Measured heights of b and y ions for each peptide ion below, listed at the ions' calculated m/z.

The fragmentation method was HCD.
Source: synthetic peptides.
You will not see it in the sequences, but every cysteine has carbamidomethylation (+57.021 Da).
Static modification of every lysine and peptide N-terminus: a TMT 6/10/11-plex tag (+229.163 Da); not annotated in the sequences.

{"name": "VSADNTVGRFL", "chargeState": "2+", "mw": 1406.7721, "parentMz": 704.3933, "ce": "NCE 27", "masses": [329.239,565.312,602.335,638.846,806.452,1079.548], "heights": [400,599,999,200,799,200], "ann": ["b(1)","b(9)(2+)","b(4)","b(10)(2+)","y(7)","y(10)"]}

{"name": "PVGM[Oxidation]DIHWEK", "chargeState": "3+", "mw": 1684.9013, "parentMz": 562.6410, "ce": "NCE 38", "masses": [346.202,376.276,414.732,426.291,471.274,483.313,498.263,505.318,528.787,591.302,630.348,691.398,745.375,828.457,858.459,995.518], "heights": [20,390,490,120,160,100,80,659,10,10,40,999,360,110,130,10], "ann": ["y(3)(2+)","y(1)","y(4)(2+)","b(2)","y(5)(2+)","b(3)","b(7)(2+)","y(2)","y(6)(2+)","b(8)(2+)","b(4)","y(3)","b(5)","y(4)","b(6)","b(7)"]}

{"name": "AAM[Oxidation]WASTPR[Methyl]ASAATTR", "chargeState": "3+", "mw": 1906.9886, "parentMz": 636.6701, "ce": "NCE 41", "masses": [175.119,276.167,301.207,339.182,372.244,377.214,448.251,472.767,519.280,523.291,566.807,602.326,606.321,677.358,695.365,705.359,766.398,863.428], "heights": [999,120,569,60,579,70,120,919,559,400,70,130,480,729,260,150,60,70], "ann": ["y(1)","y(2)","b(1)","y(7)(2+)","b(2)","y(3)","y(4)","y(9)(2+)","b(3)","y(10)(2+)","y(11)(2+)","y(12)(2+)","y(6)","y(7)","y(13)(2+)","b(4)","b(13)(2+)","b(6)"]}

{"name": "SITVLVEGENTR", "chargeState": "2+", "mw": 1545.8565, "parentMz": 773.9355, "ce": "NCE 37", "masses": [175.119,276.167,317.202,390.210,430.286,519.252,531.334,576.274,630.402,705.316,743.486,804.385,842.555,917.469,971.597,1016.537,1028.619,1117.585,1157.661,1230.669,1271.704,1372.752], "heights": [509,140,979,430,549,40,789,889,939,210,999,280,400,410,230,250,80,460,100,230,30,90], "ann": ["y(1)","y(2)","b(1)","y(3)","b(2)","y(4)","b(3)","y(5)","b(4)","y(6)","b(5)","y(7)","b(6)","y(8)","b(7)","y(9)","b(8)","y(10)","b(9)","y(11)","b(10)","b(11)"]}

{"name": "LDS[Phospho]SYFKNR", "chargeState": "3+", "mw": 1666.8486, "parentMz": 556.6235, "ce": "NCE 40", "masses": [175.119,289.162,323.714,343.254,397.248,458.281,478.779,522.295,956.552], "heights": [999,80,40,599,170,440,90,220,100], "ann": ["y(1)","y(2)","y(3)(2+)","b(1)","y(4)(2+)","b(2)","y(5)(2+)","y(6)(2+)","y(5)"]}

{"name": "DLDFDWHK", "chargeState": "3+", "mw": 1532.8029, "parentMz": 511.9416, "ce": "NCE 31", "masses": [257.171,345.197,350.211,376.276,407.724,458.281,481.258,513.335,573.308,579.775,720.377,814.441,835.404,1021.483], "heights": [769,70,480,689,80,30,150,470,430,20,80,20,999,170], "ann": ["y(2)(2+)","b(1)","y(3)(2+)","y(1)","y(4)(2+)","b(2)","y(5)(2+)","y(2)","b(3)","b(7)(2+)","b(4)","y(4)","b(5)","b(6)"]}